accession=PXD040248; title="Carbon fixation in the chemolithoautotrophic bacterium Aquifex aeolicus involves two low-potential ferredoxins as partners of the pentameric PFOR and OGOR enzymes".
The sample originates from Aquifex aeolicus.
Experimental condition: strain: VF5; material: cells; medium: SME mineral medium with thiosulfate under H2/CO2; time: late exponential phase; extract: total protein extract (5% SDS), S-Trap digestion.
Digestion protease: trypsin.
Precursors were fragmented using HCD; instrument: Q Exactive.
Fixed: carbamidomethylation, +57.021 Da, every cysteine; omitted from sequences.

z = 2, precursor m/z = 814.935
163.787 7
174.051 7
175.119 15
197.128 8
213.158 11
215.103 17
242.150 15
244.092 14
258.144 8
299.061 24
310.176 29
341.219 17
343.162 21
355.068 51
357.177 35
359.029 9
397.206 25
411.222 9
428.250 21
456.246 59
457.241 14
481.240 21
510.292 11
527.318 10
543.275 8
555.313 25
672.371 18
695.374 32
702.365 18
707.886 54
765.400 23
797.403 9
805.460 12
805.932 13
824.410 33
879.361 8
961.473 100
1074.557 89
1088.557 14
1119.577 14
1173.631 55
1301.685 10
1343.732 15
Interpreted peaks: internal LV (213.16), b2 (215.10), internal QL (242.15), internal DAG (244.09), a3 (258.14), y2 (310.18), internal AGLV (341.22), b4 (343.16), internal DAGL (357.18), y3 (397.21), a5 (428.25), b5 (456.25), y8++ (481.24), y4 (510.29), a6 (527.32), b6 (555.31), y12++ (672.37), y6 (695.37), y13++ (707.89), y14++ (765.40), b8 (805.46), precursor-H2O++ (805.93), y7 (824.41), y8 (961.47), y9 (1074.56), b11 (1119.58), y10 (1173.63), b13-H2O (1301.69), y12 (1343.73)
Suggested sequence: VDAGLVIHEGQLSYK
Estimated confidence: almost certain, 99%
Modified residues: none | Monoisotopic mass: 1627.8570 Da | Share of listed intensity explained: 80% | Bond coverage: 12 of 14 | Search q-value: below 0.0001 | Protein match: 1,4-dihydroxy-6-naphtoate synthase (mqnD, O66654) | Residues: 138-152 | Order not shown by the fragments: G10-Q11, Y14-K15